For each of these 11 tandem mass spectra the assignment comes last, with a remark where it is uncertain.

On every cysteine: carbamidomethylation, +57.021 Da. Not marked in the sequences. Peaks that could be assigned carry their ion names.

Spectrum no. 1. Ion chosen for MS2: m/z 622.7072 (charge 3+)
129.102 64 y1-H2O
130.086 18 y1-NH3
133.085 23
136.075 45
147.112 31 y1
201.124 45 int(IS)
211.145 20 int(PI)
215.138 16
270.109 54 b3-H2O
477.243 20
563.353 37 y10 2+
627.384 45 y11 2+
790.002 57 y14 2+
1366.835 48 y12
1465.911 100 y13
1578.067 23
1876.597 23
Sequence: ASEIVLQPIREISGLIK
Probability correct: 45%
Alternative assignments: ASEIVIQPIREISGLIK [45%]
These differ only by I and L, which have the same mass.

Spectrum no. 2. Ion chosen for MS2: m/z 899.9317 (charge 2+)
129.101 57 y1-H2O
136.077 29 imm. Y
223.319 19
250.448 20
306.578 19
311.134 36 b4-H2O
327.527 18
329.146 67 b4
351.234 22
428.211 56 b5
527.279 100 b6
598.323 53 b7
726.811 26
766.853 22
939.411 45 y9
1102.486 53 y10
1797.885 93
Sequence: (ac)-AGTGVVAVYGEGAM(ox)TETK
Probability correct: 90%

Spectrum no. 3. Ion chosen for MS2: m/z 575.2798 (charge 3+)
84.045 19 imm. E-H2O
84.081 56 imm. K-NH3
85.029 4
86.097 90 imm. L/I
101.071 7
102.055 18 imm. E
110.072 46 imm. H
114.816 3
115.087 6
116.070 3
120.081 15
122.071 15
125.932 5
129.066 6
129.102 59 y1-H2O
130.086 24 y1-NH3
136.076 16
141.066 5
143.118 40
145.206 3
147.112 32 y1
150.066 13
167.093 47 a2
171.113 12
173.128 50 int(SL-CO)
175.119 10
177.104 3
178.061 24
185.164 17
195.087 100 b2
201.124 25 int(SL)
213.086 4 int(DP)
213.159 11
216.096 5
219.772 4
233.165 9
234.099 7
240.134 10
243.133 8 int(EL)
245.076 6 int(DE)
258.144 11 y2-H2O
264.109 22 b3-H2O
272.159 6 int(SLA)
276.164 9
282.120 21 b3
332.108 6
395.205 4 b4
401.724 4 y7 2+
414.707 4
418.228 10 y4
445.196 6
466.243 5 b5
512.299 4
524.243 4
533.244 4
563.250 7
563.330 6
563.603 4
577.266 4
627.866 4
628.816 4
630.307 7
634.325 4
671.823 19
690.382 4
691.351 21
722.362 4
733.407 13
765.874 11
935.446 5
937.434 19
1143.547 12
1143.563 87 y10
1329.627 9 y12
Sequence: GHSLADPDELRDAAEK
Probability correct: 99%

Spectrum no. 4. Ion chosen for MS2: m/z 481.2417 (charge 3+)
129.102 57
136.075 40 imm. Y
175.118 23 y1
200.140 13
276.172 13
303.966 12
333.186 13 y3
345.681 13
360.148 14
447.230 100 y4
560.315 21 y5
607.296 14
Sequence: KIDYSM(ox)QLNASR
Probability correct: 90%

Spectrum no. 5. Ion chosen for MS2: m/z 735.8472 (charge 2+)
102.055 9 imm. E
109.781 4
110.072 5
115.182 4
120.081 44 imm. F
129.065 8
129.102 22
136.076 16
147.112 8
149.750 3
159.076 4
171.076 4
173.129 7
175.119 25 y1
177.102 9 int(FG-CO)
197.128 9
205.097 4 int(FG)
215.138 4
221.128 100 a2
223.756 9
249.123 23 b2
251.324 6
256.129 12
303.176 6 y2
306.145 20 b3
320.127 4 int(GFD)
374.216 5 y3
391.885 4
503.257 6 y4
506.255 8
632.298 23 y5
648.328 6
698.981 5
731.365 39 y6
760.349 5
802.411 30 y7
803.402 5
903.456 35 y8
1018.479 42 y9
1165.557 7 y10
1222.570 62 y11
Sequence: TFGFDTAVEEAQR
Probability correct: 99%

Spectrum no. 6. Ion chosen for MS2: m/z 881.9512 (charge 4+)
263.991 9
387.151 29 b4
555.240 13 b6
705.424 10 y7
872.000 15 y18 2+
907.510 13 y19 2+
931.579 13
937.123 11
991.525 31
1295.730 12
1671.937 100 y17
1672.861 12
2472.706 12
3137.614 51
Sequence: AAEDPAPASSSSKDSPAAAAAPDGATATKPKPPPIGPK
Probability correct: 60%

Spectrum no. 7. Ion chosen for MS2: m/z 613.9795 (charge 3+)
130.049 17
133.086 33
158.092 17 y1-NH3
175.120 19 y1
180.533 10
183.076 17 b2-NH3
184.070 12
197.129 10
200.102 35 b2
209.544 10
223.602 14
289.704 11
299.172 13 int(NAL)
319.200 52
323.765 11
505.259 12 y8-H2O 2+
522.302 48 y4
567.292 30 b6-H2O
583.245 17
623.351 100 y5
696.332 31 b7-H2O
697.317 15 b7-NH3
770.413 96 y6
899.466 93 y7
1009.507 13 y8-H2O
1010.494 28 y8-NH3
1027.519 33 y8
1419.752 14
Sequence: AQNALSEVQEFTSFLR
Probability correct: 90%

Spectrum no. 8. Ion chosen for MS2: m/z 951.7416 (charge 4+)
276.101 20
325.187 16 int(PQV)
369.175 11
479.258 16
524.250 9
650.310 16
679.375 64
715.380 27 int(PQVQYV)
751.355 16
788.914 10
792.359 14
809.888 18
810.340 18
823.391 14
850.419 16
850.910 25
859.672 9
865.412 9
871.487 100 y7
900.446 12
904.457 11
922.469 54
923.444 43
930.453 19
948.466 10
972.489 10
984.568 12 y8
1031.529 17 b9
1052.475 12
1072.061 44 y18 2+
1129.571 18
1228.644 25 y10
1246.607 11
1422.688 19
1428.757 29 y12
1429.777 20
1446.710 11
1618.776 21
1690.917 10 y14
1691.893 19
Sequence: FKELVDDLAM(ox)QAVANPQVQYVSIEDIPEEIKQK
Probability correct: 60%

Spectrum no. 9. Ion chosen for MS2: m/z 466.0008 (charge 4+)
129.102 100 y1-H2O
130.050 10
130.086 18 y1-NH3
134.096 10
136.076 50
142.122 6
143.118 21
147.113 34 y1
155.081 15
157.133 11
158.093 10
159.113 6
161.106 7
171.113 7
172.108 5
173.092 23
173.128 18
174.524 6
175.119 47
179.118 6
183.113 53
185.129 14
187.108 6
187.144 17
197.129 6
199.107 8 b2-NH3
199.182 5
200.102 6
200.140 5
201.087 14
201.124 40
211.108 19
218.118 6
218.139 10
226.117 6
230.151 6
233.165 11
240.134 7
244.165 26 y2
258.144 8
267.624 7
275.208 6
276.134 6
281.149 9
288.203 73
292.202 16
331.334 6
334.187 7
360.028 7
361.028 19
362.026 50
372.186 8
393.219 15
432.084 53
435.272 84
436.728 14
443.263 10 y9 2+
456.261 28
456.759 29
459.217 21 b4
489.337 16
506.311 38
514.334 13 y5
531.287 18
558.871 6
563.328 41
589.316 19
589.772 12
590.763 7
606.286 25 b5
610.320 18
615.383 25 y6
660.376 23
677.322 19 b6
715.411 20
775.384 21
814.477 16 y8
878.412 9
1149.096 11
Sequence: KSQDFAAEVAAQTAAKPK
Probability correct: 90%

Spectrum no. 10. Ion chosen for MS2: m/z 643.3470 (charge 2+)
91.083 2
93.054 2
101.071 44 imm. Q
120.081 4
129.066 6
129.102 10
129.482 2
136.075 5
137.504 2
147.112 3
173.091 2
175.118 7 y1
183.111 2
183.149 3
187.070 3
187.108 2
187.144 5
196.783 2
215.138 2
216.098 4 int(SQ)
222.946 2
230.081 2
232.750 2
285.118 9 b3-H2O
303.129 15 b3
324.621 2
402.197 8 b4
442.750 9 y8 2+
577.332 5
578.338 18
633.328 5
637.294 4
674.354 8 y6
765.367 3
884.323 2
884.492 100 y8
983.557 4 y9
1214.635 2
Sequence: SSQVPLGNQISR
Probability correct: 90%

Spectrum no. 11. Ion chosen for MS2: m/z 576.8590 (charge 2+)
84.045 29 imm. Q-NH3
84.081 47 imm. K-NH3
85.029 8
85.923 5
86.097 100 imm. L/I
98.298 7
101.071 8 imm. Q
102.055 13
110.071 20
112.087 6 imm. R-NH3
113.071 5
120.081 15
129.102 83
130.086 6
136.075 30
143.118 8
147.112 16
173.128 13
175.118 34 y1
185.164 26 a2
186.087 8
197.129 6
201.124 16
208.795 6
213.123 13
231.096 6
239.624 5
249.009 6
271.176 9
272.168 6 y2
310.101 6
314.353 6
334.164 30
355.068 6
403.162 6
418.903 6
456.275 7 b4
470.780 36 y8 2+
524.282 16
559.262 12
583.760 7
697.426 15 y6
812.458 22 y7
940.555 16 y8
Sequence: VIKDVQVVPR
Probability correct: 98%

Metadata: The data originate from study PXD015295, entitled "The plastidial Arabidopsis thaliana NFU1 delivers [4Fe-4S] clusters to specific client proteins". Organism: Arabidopsis thaliana. Digestion of the proteins employed trypsin. MS/MS acquired on Q Exactive. Peaks come from MaxQuant's processed lists, in which most multiply charged fragments are given as 1+.